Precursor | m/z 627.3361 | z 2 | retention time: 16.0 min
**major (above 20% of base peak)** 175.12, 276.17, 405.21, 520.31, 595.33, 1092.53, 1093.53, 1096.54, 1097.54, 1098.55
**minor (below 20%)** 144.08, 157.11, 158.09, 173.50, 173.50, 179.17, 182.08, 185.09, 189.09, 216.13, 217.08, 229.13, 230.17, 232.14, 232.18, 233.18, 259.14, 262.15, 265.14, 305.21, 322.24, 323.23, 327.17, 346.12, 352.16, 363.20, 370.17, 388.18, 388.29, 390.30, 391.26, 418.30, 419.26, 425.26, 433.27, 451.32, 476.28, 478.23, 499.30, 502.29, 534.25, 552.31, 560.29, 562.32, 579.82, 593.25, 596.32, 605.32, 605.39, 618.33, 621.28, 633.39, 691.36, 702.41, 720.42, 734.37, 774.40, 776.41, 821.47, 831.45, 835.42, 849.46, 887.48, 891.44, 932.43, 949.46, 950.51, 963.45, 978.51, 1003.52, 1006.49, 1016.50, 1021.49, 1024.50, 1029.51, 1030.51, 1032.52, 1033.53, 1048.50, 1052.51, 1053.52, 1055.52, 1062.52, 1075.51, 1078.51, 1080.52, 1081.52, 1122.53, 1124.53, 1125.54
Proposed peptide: (tmtpro)-NTLSEETR
Match confidence: very high
Lower-ranked matches: nothing close
PTMs: a TMTpro tag on the N-terminus | Elemental formula: C45[13C]7H89N13[15N]2O20 | Share of listed intensity explained: 36% | Cleavages seen: 7 of 7 | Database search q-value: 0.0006 | Organism: Rattus norvegicus | Precursor neutral mass: 1252.658 Da | Stretches of unproven order: none
Fragment assignments: y(1)-H2O+ at 157.11, y(1)-NH3+ at 158.09, y(1)+ at 175.12, y(2)-NH3+ at 259.14, y(2)+ at 276.17, whole tag at 305.21, internal SEE at 346.12, y(3)-NH3+ at 388.18, a(1)+ at 391.26, y(3)+ at 405.21, b(1)+ at 419.26, b(2)-H2O+ at 502.29, b(2)+ at 520.31, y(4)+ at 534.25, a(3)+ at 605.39, parent-H2O++ at 618.33, y(5)+ at 621.28, b(3)+ at 633.39, b(4)-H2O+ at 702.41, b(4)+ at 720.42, y(6)+ at 734.37, a(5)+ at 821.47, b(5)-H2O+ at 831.45, y(7)+ at 835.42, b(5)+ at 849.46, a(6)+ at 950.51, b(6)+ at 978.51

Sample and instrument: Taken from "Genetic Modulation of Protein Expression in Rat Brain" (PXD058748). The sample was sourced from Rattus norvegicus. Experimental condition: material: whole brain. Digested with trypsin. Spectra from Orbitrap Fusion, fragmentation method HCD.